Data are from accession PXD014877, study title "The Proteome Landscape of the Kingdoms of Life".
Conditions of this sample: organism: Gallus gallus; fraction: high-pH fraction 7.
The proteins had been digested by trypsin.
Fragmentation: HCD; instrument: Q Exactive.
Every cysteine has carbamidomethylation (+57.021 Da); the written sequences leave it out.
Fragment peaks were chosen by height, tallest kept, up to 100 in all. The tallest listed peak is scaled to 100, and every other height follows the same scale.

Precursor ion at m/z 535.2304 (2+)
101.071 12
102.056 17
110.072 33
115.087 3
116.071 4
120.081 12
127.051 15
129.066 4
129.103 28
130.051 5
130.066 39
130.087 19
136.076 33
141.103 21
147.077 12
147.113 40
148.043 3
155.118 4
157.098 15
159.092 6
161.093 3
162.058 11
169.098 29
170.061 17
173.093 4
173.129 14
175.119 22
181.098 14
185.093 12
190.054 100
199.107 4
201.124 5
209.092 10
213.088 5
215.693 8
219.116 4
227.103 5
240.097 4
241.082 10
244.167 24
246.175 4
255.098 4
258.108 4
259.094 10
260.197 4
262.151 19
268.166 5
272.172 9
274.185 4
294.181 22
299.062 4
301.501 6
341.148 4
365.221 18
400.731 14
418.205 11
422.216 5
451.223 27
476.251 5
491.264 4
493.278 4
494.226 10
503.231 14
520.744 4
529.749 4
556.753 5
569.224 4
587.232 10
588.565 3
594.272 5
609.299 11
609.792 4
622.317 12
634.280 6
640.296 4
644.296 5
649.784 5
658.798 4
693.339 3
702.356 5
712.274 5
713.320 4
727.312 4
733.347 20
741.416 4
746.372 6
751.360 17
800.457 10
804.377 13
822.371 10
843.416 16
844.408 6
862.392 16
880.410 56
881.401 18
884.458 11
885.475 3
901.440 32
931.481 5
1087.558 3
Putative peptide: (+42.01)-M(+15.99)EEEQAFK, 0.99
Modified residues: acetylation on the N-terminus and oxidation on M1; Intensity explained: 36%; Neutral mass: 1068.446 Da; Order not fixed by the main ion series: none
Fragment matches: 101.07 = Imm-Q; 102.06 = Imm-E; 120.08 = Imm-F; 129.10 = y1-H2O; 130.09 = y1-NH3; 147.11 = y1; 162.06 = a1; 190.05 = b1; 255.10 = b2-CH4SO; 294.18 = y2; 365.22 = y3; 476.25 = y4-NH3; 493.28 = y4; 503.23 = precursor-CH4SO++; 622.32 = y5; 733.35 = y6-H2O; 751.36 = y6; 862.39 = y7-H2O; 880.41 = y7